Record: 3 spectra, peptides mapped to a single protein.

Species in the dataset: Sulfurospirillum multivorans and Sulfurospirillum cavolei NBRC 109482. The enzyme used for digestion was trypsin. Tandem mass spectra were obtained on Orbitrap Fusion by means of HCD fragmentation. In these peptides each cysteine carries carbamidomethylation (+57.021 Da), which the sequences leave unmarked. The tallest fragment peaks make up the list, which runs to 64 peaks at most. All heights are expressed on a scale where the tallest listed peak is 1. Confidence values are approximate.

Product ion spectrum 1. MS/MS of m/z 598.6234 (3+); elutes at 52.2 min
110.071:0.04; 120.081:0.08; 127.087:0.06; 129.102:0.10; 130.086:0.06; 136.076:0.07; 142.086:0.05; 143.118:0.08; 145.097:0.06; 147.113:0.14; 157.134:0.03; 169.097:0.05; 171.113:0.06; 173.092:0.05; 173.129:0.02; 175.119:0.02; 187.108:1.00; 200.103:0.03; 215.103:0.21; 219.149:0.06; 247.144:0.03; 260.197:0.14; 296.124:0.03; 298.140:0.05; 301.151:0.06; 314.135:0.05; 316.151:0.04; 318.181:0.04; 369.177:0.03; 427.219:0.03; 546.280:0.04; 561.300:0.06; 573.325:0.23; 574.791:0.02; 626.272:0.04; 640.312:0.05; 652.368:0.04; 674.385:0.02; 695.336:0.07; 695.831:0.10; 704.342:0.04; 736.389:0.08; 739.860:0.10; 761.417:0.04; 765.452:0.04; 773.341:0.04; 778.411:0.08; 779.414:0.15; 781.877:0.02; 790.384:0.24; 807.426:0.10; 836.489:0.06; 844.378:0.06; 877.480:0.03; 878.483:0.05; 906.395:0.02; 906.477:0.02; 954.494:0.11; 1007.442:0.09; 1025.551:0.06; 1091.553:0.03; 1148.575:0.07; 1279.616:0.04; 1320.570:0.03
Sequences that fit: {"DVTAQMGHFAYPSEIK": "secure"}
Peak identities: y1 +K at 147.113 | y2 +I at 260.197 | y5 +PSE at 573.325 | y6 +Y at 736.389 | y7 +A at 807.426 | y8 +F at 954.494 | y9 +H at 1091.553 | y9²⁺ at 546.280 | y10 +G at 1148.575 | y10²⁺ at 574.791 | y11 +M at 1279.616 | y11²⁺ at 640.312 | y12²⁺ +Q at 704.342 | y13²⁺ +A at 739.860 | y14²⁺ +T at 790.384 | b2 +DV at 215.103 | b3 +T at 316.151 | y1-H2O at 129.102 | y1-NH3 at 130.086 | y12-H2O²⁺ at 695.336 | y12-NH3²⁺ at 695.831 | y14-NH3²⁺ at 781.877 | b3-H2O at 298.140 | b4-H2O at 369.177 | a2 at 187.108 | int. TA-CO at 145.097 | int. TA at 173.092 | int. AQ at 200.103 | int. PSE-H2O at 296.124 | int. TAQ at 301.151 | int. PSE at 314.135 | int. PSEI at 427.219 | imm(H) at 110.071 | imm(F) at 120.081 | imm(Y) at 136.076

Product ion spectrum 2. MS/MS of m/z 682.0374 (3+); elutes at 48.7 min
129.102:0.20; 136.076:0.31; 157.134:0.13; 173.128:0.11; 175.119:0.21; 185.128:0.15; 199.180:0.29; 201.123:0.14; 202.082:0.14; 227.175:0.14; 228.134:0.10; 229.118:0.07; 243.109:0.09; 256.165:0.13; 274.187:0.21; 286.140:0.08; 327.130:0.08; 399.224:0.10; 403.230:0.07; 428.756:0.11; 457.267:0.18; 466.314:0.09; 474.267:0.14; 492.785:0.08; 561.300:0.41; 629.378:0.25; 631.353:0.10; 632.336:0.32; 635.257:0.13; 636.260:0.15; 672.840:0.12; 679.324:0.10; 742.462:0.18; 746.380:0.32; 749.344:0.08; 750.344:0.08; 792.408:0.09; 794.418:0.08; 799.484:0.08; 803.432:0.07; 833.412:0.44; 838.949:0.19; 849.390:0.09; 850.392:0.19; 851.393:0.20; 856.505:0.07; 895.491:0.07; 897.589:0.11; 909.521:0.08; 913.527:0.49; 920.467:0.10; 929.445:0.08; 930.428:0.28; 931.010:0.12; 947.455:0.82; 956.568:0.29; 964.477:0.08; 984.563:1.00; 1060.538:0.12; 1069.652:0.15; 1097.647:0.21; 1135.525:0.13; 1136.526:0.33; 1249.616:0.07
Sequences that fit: {"RPVLYIGGGAINSNASAEVR": "secure"}
Peak identities: y1 +R at 175.119 | y2 +V at 274.187 | y3 +E at 403.230 | y4 +A at 474.267 | y5 +S at 561.300 | y6 +A at 632.336 | y7 +N at 746.380 | y8 +S at 833.412 | y9 +N at 947.455 | y10 +I at 1060.538 | b4 at 466.314 | b5 +Y at 629.378 | b6 +I at 742.462 | b7 +G at 799.484 | b8 +G at 856.505 | b8²⁺ at 428.756 | b9 +G at 913.527 | b9²⁺ at 457.267 | b10 +A at 984.563 | b10²⁺ at 492.785 | b11 +I at 1097.647 | y9-H2O at 929.445 | y9-NH3 at 930.428 | a10 at 956.568 | a11 at 1069.652 | int. AI-CO at 157.134 | int. AI at 185.128 | int. EV-CO at 201.123 | int. NS at 202.082 | int. IN at 228.134 | int. EV at 229.118 | int. GGGA at 243.109 | imm(Y) at 136.076

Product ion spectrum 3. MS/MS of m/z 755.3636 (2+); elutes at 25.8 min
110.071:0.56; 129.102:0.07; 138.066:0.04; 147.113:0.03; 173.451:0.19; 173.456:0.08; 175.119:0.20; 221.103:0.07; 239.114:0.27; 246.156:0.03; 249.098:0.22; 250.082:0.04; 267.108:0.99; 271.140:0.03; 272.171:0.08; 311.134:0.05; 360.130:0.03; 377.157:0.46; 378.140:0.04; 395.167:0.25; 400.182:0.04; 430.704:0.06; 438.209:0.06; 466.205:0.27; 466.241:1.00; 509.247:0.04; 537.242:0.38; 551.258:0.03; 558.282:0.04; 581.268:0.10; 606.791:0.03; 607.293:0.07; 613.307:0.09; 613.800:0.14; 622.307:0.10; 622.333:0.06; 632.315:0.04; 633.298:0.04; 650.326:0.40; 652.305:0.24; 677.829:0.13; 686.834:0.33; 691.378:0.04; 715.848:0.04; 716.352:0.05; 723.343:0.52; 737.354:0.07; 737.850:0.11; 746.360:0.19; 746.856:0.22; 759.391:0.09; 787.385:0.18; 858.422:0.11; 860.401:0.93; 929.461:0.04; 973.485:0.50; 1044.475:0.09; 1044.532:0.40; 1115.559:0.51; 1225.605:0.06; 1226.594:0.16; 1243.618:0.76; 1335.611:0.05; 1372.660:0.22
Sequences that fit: {"HEQAALHAADGYAR": "secure"}
Peak identities: y1 +R at 175.119 | y2 +A at 246.156 | y4 +GY at 466.241 | y5 +D at 581.268 | y6 +A at 652.305 | y7 +A at 723.343 | y8 +H at 860.401 | y8²⁺ at 430.704 | y9 +L at 973.485 | y11 +AA at 1115.559 | y11²⁺ at 558.282 | y12 +Q at 1243.618 | y12²⁺ at 622.307 | y13 +E at 1372.660 | y13²⁺ at 686.834 | b2 +HE at 267.108 | b3 +Q at 395.167 | b4 +A at 466.205 | b5 +A at 537.242 | b6 +L at 650.326 | b7 +H at 787.385 | b8 +A at 858.422 | b9 +A at 929.461 | b11²⁺ +DG at 551.258 | b13 +YA at 1335.611 | y12-H2O at 1225.605 | y12-NH3 at 1226.594 | y12-H2O²⁺ at 613.307 | y12-NH3²⁺ at 613.800 | y13-H2O²⁺ at 677.829 | b2-H2O at 249.098 | b3-H2O at 377.157 | b3-NH3 at 378.140 | b6-H2O at 632.315 | b6-NH3 at 633.298 | a2 at 239.114 | a4 at 438.209 | a5 at 509.247 | a6 at 622.333 | a7 at 759.391 | parent-H2O²⁺ at 746.360 | parent-NH3²⁺ at 746.856 | int. QAA at 271.140 | int. EQAA at 400.182 | imm(H) at 110.071

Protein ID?
Acetolactate synthase (ilvI, A0AA86ALN4, Sulfurospirillum multivorans).

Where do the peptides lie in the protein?
HEQAALHAADGYAR (49-62), DVTAQMGHFAYPSEIK (163-178), RPVLYIGGGAINSNASAEVR (205-224).

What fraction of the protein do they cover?
Residue count: 50 covered of 563 total (9%).